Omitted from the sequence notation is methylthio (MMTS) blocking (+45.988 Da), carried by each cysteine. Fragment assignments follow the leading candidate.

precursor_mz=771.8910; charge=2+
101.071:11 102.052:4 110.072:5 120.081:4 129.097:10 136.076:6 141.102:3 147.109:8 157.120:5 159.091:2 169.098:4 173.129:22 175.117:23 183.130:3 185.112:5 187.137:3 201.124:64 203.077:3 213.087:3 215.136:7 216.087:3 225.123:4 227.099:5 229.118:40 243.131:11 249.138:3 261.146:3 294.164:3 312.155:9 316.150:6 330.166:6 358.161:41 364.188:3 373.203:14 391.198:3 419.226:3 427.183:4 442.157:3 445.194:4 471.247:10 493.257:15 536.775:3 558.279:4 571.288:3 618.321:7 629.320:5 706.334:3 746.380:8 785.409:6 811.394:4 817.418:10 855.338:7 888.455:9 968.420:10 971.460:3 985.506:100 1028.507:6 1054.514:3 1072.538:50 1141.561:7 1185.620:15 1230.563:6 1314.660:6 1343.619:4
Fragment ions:
- y(1), 175.12
- y(5), 618.32
- y(6), 746.38
- y(7), 817.42
- y(8), 888.46
- y(9), 985.51
- y(9)^2, 493.26
- y(10), 1072.54
- y(10)^2, 536.78
- y(11), 1185.62
- y(12), 1314.66
- b(2), 229.12
- b(3), 358.16
- b(4), 471.25
- b(5), 558.28
- a(2), 201.12
- a(3), 330.17
- internal-PA-CO, 141.10
- internal-PA, 169.10
- imm(Q), 101.07
Candidate peptides:
#1 DIELSPAAQSQIDR (0.99)
Elemental formula: C64H107N19O25
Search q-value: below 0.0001
Neutral mass: 1541.767 Da
Residues the ladder does not order: D1-I2, S10-D13

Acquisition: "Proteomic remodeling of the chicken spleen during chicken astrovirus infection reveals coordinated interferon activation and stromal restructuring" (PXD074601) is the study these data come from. The sample was sourced from Gallus gallus. Spleen homogenized in SDS buffer, FASP digestion with trypsin/LysC after TCEP reduction and MMTS alkylation; nanoAcquity UPLC RP-18 160 min gradient, Q Exactive, data-dependent top-12 MS/MS, label-free quantification. Proteolysis was carried out with trypsin. What were the spectra measured on? Q Exactive.